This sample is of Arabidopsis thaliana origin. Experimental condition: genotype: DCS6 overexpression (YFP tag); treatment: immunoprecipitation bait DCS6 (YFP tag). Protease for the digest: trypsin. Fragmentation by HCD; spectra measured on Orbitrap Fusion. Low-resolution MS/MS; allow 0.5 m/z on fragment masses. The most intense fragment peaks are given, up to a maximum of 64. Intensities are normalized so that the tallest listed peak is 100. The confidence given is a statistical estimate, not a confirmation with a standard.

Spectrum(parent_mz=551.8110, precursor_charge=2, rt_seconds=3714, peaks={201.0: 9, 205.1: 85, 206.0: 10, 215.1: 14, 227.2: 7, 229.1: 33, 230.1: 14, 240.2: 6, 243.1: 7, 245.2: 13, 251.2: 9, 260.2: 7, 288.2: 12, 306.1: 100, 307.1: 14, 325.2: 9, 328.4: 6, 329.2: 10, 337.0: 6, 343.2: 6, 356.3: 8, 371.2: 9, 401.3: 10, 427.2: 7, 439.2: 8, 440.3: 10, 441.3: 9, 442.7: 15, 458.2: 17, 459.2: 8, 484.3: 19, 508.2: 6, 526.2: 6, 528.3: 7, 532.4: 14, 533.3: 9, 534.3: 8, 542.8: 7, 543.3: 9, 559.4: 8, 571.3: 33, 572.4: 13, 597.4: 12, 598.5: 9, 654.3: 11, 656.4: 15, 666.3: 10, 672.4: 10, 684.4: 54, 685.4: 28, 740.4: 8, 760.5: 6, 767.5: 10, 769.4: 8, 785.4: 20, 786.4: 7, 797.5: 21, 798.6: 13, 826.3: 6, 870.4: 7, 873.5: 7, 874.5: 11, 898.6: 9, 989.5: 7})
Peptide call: AEKEIIITW, very high, 99%
Molecular formula: C52H83N11O15; Precursor mass error: +0.4 ppm; Bonds covered: 7 of 8; Species: Arabidopsis thaliana
Peak identities: y1 (205.1) | y2 (306.1) | y4 (532.4) | b2 (201.0) | b3 (329.2) | b4 (458.2) | b5 (571.3) | b6 (684.4) | b7 (797.5) | b8 (898.6) | b4-H2O (440.3) | b6-H2O (666.3) | a6 (656.4) | p-H2O++ (542.8) | b5 iso1 (572.4) | b6 iso1 (685.4) | b7 iso1 (798.6)